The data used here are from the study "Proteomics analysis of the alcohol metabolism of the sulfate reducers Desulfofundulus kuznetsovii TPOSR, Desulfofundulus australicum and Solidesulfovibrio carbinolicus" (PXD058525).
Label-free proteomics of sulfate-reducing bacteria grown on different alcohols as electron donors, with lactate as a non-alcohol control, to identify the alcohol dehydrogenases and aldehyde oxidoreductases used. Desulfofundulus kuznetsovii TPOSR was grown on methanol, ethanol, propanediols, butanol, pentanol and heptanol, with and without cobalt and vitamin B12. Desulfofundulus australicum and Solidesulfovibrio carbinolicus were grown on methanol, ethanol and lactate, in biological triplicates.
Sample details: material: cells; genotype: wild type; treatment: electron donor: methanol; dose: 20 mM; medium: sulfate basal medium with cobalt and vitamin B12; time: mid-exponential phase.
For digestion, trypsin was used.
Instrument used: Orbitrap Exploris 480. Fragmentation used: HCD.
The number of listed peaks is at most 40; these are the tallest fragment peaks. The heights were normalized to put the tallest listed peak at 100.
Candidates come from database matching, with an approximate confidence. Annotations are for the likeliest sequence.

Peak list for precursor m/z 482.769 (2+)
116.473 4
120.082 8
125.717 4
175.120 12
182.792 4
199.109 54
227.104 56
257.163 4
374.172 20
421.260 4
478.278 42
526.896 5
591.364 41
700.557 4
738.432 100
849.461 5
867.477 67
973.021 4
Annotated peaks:
mz,ion
120.08,Imm-F
175.12,y1
199.11,a2
227.10,b2
257.16,y2-NH3
374.17,b3
421.26,y3
478.28,y4
591.36,y5
738.43,y6
849.46,y7-H2O
867.48,y7
Match: PEFLGFVR, 0.99
Elemental formula: C47H69N11O11 | Calculated monoisotopic mass: 963.5178 Da | Matched intensity: 94% | Bonds covered: 6 of 7 | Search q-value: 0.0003 | Cleavage: one end was not made by the enzyme | Residues the ladder does not order: F6-V7